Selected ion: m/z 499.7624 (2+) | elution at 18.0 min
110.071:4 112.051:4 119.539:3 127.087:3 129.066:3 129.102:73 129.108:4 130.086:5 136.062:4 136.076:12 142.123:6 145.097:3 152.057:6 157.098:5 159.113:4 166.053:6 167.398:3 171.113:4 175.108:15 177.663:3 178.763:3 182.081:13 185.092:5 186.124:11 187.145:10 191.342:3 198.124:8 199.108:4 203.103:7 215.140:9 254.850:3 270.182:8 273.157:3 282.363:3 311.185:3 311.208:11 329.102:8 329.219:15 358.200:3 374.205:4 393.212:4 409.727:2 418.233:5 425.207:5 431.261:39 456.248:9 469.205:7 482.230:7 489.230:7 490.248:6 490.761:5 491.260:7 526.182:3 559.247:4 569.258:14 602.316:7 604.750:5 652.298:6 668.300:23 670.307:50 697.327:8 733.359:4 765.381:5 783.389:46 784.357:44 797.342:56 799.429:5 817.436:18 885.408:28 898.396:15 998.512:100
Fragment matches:
182.081	y1 +Y
425.207	y3 +KD
482.230	y4 +G
569.258	y5 +S
670.307	y6 +T
783.389	y7 +I
456.248	y8 2+ +K
329.219	b3 +SKI
817.436	b8
652.298	y6-H2O
765.381	y7-H2O
198.124	b2-H2O
199.108	b2-NH3
311.208	b3-H2O
799.429	b8-H2O
490.761	prec-H2O 2+
998.512	prec
273.157	int SGK
374.205	int TSGK
136.076	immonium Y
Top hit: SKITSGKDY (99%)
PTMs: none
Calculated mass: 997.5080 Da
Mass error: +2.2 ppm
Share of listed intensity explained: 40%
Backbone bonds with an ion: 7 of 8
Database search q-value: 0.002
Source protein: L-lactate dehydrogenase C chain (LDHC, P07864)
Residues: 75-83
Species: Homo sapiens

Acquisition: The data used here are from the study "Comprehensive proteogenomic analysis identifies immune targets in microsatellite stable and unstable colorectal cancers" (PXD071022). The sample was prepared from Homo sapiens. The sample: material: primary tumor tissue (colon); clinical group: colorectal adenocarcinoma; extract: HLA class I peptides (W6/32 immunoprecipitation). The peptides went into the measurement without being digested by a protease. The mass spectrometer was Orbitrap Ascend.